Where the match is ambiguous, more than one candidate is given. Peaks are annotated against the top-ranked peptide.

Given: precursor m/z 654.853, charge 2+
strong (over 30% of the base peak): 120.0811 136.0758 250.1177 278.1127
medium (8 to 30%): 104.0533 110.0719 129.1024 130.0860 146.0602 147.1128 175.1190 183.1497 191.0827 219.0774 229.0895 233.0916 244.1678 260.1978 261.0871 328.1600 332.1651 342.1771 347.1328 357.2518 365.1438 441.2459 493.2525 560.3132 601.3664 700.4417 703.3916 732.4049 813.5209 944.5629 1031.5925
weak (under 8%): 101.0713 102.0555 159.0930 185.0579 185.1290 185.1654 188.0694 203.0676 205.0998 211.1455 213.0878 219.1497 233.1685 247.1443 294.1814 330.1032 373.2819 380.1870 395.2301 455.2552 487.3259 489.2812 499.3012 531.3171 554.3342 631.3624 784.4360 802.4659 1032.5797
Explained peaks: 104.0533 M immonium | 129.1024 y1-H2O | 130.0860 y1-NH3 | 136.0758 Y immonium | 147.1128 y1 | 250.1177 a2 | 260.1978 y2 | 261.0871 b2-NH3 | 278.1127 b2 | 328.1600 internal-VNN | 332.1651 internal-SMI | 342.1771 internal-NNL | 347.1328 b3-H2O | 365.1438 b3 | 373.2819 y3 | 441.2459 internal-IVNN | 487.3259 y4 | 601.3664 y5 | 700.4417 y6 | 813.5209 y7 | 944.5629 y8 | 1031.5925 y9
Putative peptide: NYSMIVNNLLK, probability 99%
Mods: none
Share of listed intensity explained: 55%
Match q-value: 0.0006
From protein: Calcyclin-binding protein (Cacybp, Q6AYK6)
Order not fixed by the main ion series: N1-Y2

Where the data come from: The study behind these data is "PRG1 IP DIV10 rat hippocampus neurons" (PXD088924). Material from Rattus norvegicus was analysed. The digestion used trypsin. Analysis was carried out on Q Exactive HF-X. Note that fragments of known charge are reported as if singly charged.